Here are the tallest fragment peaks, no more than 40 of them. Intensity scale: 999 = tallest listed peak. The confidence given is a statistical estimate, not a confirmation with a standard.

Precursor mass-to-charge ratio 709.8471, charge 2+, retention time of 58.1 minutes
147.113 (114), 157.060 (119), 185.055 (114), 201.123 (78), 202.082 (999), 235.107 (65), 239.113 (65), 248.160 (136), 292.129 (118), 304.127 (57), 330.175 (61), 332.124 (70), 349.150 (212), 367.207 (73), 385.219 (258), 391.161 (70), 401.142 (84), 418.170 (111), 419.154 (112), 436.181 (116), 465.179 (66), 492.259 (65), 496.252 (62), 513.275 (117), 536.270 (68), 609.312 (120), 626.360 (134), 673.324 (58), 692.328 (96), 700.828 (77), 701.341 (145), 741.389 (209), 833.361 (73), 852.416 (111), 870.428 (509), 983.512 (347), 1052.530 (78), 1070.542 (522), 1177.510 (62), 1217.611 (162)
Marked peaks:
mz,ion
147.113,y1
185.055,b2-17
201.123,int SL
202.082,b2
235.107,int FS
239.113,int HT
248.160,y2
332.124,b3-17
349.150,b3
367.207,y3-18
385.219,y3
418.170,b4-18
419.154,b4-17
436.181,b4
492.259,y8^2+
496.252,y4-17
513.275,y4
609.312,y10^2+
626.360,y5
701.341,parent-17^2+
741.389,y6
852.416,y7-18
870.428,y7
983.512,y8
1052.530,y9-18
1070.542,y9
1217.611,y10
Leading candidate: SNFSLEDIQHTK [0.99]
Intensity explained: 84% | Bond coverage: 10 of 11 | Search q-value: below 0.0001 | Stretches of unproven order: S1-N2

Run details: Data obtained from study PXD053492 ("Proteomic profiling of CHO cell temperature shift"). Species: Cricetulus griseus. Sample details: strain: CHO-K1 (monoclonal antibody producing); material: cells; medium: SFM-II; treatment: temperature shift to 31 °C. The protein sample was treated with trypsin for digestion. Fragmentation: HCD; instrument: Orbitrap Eclipse.